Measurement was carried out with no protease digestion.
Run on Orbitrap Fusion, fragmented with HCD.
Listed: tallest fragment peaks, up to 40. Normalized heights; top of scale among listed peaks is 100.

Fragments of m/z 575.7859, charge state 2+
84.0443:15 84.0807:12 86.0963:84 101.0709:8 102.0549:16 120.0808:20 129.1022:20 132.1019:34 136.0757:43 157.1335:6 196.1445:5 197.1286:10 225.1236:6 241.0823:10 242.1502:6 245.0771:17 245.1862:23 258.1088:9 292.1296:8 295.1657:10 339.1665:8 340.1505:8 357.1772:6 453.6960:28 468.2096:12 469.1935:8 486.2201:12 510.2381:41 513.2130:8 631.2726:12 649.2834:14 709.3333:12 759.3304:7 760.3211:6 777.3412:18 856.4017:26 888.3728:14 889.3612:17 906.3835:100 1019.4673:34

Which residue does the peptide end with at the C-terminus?
The residue is leucine or isoleucine (L/I).

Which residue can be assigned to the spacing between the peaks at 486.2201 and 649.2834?
A gap of 163.0633 fits tyrosine (Y), residue mass 163.0633.

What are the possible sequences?
QLDEYQELL
Assignment confidence: 99%

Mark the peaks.
84.0443 imm. E-H2O | 86.0963 imm. L/I | 101.0709 a1 | 102.0549 imm. E | 132.1019 y1 | 136.0757 imm. Y | 225.1236 b2-NH3 | 242.1502 b2 | 245.0771 int DE | 245.1862 y2 | 258.1088 int QE | 292.1296 int YQ | 339.1665 b3-H2O | 340.1505 b3-NH3 | 357.1772 b3 | 468.2096 b4-H2O | 469.1935 b4-NH3 | 486.2201 b4 | 631.2726 b5-H2O | 649.2834 b5 | 759.3304 b6-H2O | 760.3211 b6-NH3 | 777.3412 b6 | 888.3728 b7-H2O | 889.3612 b7-NH3 | 906.3835 b7 | 1019.4673 b8

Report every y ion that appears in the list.
y1 and y2.